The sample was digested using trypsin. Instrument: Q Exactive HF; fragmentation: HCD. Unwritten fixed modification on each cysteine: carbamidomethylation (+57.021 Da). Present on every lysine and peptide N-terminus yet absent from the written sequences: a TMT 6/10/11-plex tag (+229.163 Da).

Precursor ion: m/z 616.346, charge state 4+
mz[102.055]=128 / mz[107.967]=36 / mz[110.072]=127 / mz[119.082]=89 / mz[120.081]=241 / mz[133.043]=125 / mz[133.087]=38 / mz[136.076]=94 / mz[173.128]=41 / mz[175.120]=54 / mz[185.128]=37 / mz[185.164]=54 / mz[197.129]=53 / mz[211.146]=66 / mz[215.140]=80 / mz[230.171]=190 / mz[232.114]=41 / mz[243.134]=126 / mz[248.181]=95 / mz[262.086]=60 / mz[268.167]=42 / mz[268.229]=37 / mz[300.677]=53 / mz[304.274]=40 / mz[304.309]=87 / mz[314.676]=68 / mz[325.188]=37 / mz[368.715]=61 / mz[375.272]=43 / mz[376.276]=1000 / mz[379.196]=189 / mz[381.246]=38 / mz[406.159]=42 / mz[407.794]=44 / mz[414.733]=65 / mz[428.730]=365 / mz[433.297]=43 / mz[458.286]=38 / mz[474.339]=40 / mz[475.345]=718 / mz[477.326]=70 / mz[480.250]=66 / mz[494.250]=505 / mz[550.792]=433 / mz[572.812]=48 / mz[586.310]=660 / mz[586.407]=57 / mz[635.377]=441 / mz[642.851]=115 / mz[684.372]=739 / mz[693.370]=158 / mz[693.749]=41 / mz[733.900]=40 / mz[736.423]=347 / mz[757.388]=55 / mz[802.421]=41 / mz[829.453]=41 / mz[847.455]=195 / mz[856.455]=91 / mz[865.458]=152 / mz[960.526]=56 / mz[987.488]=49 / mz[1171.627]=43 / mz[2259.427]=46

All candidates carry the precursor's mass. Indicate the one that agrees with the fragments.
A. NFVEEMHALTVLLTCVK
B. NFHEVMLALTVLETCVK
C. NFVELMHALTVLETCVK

Option: B; peptide: NFHEVMLALTVLETCVK. Ion matches (b and y): 5 for A, 18 for B and 11 for C.

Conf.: high, 99%
Fragment annotation: 102.055 = imm. E; 110.072 = imm. H; 120.081 = imm. F; 133.043 = imm. C(cam); 185.128 = LA internal; 197.129 = LT-H2O internal; 215.140 = LT internal; 230.171 = cleaved tag; 243.134 = LE internal; 262.086 = TC internal; 314.676 = b3^2; 368.715 = y4^2; 376.276 = y1; 379.196 = b4^2; 428.730 = b5^2; 475.345 = y2; 494.250 = b6^2; 550.792 = b7^2; 586.310 = b8^2; 635.377 = y3; 642.851 = b9^2; 684.372 = b10-H2O^2; 693.370 = b10^2; 733.900 = b11-H2O^2; 736.423 = y4; 757.388 = b4; 847.455 = y5-H2O; 856.455 = b5; 865.458 = y5; 987.488 = b6; 1171.627 = b8